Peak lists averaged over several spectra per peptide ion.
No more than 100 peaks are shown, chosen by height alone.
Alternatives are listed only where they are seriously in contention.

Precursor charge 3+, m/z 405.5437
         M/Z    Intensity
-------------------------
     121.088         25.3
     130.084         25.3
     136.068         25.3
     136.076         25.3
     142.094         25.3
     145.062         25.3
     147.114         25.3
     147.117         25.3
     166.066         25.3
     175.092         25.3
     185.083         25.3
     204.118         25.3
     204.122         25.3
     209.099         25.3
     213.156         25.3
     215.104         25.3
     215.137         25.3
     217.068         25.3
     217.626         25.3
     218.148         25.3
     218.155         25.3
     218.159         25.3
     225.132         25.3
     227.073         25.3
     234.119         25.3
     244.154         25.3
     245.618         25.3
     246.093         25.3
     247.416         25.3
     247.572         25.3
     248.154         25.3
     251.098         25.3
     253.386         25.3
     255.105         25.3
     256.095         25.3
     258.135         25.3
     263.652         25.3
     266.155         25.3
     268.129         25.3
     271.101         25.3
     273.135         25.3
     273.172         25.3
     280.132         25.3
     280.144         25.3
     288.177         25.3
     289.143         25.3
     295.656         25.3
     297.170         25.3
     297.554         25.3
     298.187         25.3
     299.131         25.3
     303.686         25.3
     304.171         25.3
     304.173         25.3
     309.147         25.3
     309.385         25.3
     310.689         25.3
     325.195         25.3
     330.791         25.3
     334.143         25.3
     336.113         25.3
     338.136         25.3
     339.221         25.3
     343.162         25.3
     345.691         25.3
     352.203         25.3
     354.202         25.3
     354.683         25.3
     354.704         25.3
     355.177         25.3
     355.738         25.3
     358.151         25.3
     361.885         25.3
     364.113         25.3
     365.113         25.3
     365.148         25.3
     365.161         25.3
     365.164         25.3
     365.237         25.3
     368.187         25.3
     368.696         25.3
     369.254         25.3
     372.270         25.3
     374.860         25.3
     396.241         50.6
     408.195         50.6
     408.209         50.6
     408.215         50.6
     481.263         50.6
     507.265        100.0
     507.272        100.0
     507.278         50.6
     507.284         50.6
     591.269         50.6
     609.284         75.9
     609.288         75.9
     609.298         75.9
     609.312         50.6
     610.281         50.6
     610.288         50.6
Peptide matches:
  AHAQVVEDFAK, 99%
Modified residues: none; Molecular formula: C54H83N15O17; Bond coverage: 8 of 10; Residues the ladder does not order: A1-H2, D8-F9
Assignments: 130.084 is y1-NH3+, 147.114 is y1+, 209.099 is b2+, 218.148 is y2+, 245.618 is b5-NH3++, 280.144 is b3+, 354.683 is y6++, 368.187 is b7++, 408.195 is b4+, 507.265 is b5+, 591.269 is y5-H2O+, 609.288 is y5+, 610.281 is y5+ M+1

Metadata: The sample analysed here came from Zea mays. The peptide ions were fragmented by CID.